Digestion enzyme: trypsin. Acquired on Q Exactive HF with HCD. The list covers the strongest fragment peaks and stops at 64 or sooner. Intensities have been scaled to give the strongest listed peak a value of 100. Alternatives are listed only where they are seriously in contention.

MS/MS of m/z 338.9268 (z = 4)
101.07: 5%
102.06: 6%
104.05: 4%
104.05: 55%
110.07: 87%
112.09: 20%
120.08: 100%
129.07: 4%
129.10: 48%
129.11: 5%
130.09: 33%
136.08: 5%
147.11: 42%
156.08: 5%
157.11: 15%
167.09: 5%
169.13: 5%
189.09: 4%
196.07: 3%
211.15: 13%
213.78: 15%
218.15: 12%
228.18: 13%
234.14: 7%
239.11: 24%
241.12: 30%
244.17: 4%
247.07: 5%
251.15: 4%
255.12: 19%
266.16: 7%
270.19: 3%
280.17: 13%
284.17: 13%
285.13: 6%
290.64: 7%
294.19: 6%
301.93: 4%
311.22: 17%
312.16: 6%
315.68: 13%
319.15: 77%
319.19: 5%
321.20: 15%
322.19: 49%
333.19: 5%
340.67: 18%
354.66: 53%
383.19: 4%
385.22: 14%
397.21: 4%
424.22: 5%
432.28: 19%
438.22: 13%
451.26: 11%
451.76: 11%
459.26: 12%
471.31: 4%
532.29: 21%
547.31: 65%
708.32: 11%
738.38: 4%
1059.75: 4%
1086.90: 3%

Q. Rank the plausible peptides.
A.
1) HFSHAGALFTHK: 99%

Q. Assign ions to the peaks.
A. 101.07 [int. AG-CO], 110.07 [imm. H], 120.08 [imm. F], 129.07 [int. AG], 129.10 [y1-H2O], 130.09 [y1-NH3], 147.11 [y1], 239.11 [int. TH], 255.12 [b4++], 266.16 [y2-H2O], 284.17 [y2], 285.13 [b2], 290.64 [b5++], 319.15 [b6++], 354.66 [b7++], 385.22 [y3], 532.29 [y4], 708.32 [b7]